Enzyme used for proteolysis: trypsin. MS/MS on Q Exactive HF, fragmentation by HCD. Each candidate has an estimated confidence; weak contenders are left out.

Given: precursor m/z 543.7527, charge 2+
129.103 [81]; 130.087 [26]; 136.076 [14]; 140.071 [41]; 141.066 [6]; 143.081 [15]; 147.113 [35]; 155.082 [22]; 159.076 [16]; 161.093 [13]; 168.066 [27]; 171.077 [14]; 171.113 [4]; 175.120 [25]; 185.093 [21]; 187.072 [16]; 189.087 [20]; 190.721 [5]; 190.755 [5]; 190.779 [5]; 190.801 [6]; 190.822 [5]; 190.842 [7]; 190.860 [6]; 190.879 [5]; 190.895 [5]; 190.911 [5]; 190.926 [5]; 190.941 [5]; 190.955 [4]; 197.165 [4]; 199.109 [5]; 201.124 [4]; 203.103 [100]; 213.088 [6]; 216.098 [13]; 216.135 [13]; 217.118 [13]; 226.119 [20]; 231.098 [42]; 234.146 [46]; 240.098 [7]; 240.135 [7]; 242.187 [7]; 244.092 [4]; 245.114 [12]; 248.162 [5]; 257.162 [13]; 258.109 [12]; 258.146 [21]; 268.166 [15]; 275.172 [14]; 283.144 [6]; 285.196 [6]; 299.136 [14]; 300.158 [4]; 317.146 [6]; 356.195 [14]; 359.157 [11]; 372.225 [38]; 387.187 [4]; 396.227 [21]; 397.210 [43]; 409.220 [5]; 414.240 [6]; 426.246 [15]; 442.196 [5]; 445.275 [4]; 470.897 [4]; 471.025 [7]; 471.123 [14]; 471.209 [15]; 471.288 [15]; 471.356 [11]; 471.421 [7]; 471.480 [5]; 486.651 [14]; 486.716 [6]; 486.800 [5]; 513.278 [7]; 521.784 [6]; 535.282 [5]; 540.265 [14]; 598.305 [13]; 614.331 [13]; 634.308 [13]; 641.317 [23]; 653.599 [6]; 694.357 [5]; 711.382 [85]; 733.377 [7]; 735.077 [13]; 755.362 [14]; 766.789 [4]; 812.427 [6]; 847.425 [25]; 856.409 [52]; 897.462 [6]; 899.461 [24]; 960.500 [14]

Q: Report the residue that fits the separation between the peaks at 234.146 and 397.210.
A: Subtraction gives 163.064, which matches the residue mass of tyrosine (Y) (163.063).

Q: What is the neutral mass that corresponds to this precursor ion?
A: Neutral mass = 2 × (m/z − 1.00728) = 1085.491 Da.

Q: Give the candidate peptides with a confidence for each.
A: TETNTE(me)YSK (prob. 90%)

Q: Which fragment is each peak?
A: 203.103 is a2, 129.103 is y1-H2O, 856.409 is y7, 234.146 is y2, 397.210 is y3, 231.098 is b2, 147.113 is y1, 130.087 is y1-NH3, 641.317 is y5, 540.265 is y4, 136.076 is Imm-Y, 755.362 is y6, 299.136 is internal TNT-H2O, 216.135 is y2-H2O, 217.118 is y2-NH3, 359.157 is internal NTE(me), 317.146 is internal TNT, 213.088 is b2-H2O

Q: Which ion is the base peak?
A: The peak at m/z 203.103 is a2: the first 2 residues (TE), charge 1+, minus CO.